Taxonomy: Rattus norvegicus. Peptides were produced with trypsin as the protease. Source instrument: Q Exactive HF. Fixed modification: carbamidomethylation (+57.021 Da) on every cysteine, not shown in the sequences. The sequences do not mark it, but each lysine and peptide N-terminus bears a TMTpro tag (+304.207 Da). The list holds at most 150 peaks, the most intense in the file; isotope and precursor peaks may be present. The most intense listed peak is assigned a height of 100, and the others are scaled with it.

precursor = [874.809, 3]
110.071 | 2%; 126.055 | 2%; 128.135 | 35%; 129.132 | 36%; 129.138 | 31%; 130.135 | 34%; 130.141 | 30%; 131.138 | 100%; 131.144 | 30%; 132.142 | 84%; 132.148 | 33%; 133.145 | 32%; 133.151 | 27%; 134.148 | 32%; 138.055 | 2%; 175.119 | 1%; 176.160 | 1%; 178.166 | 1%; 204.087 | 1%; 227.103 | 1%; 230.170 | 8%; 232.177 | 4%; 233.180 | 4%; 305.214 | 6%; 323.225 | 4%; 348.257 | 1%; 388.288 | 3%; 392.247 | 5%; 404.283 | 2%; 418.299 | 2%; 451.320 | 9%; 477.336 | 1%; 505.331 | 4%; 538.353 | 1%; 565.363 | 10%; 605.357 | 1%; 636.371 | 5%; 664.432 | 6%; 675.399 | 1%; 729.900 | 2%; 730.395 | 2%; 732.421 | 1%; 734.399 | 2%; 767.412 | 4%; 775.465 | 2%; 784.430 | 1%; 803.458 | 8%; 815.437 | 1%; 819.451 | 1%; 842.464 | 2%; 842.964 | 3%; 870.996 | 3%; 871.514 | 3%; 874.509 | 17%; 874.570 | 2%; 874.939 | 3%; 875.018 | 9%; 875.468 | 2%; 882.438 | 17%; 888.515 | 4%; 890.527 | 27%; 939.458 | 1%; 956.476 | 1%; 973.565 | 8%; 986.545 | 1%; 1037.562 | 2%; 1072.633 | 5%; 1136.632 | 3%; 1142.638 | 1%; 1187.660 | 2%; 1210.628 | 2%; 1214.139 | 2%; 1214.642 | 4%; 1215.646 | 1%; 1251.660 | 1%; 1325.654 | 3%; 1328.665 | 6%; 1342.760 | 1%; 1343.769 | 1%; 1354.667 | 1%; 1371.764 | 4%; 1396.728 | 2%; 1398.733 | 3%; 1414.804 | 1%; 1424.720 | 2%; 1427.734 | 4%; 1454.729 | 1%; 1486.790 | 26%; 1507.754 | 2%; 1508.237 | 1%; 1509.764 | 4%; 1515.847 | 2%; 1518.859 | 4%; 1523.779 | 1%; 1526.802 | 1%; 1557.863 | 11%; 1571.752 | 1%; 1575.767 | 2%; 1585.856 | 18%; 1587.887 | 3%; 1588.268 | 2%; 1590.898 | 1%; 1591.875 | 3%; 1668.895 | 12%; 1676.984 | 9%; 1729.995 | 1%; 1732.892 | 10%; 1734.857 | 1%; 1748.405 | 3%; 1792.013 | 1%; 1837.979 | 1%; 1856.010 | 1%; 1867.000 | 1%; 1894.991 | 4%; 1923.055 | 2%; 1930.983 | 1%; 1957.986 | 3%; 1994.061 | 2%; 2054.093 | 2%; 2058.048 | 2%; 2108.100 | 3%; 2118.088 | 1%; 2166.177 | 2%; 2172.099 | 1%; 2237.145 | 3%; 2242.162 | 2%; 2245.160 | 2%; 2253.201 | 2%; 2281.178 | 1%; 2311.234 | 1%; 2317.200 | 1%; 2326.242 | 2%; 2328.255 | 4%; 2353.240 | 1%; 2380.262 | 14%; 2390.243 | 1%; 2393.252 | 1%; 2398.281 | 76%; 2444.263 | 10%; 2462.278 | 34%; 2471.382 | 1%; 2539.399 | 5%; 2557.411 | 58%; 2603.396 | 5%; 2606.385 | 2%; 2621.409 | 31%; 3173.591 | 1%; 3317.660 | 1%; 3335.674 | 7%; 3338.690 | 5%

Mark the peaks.
tag reporter 131.138 | tag reporter 132.142 | tag reporter 129.132 | tag reporter 128.135 | tag reporter 130.135 | tag reporter 132.148 | tag reporter 134.148 | tag reporter 133.145 | tag reporter 129.138 | tag reporter 131.144 | tag reporter 130.141 | tag reporter 133.151 | y5 890.527 | b8 1486.790 | b9 1585.856 | b5 882.438 | b10-CH4SO 1668.895 | a9 1557.863 | b10 1732.892 | y2 565.363 | y1 451.320 | y10-CH4SO 1676.984 | y6-CH4SO 973.565 | y3 664.432 | whole tag 305.214 | b1 392.247 | y7-CH4SO 1072.633 | b3 636.371 | b2 505.331 | b7 1371.764 | b12-CH4SO 1894.991 | b4 767.412 | b14-CH4SO 2108.100 | y7 1136.632 | y10++ 870.996 | y8-CH4SO 1187.660 | y6 1037.562 | y13-CH4SO 2054.093 | b13-CH4SO 1994.061 | y4-H2O 775.465 | y12-CH4SO 1923.055 | b13 2058.048 | y11-CH4SO 1792.013 | b14 2172.099 | a7 1343.769 | internal DGK 605.357 | y8 1251.660 | y13 2118.088 | a2 477.336 | y11 1856.010 | b6 939.458 | b9-H2O++ 784.430

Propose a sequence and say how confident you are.
1) SIMMDGKDVM[Oxidation]PEVNK (confidence 99%)

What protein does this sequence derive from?
Glucose-6-phosphate isomerase (Gpi, Q6P6V0), residues 110 to 124.

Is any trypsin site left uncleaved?
Missed after K7; count 1.

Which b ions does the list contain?
b1, b2, b3, b4, b5, b6, b7, b8, b9, b10, b13 and b14.

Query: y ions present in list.
y1, y2, y3, y5, y6, y7, y8, y10, y11 and y13.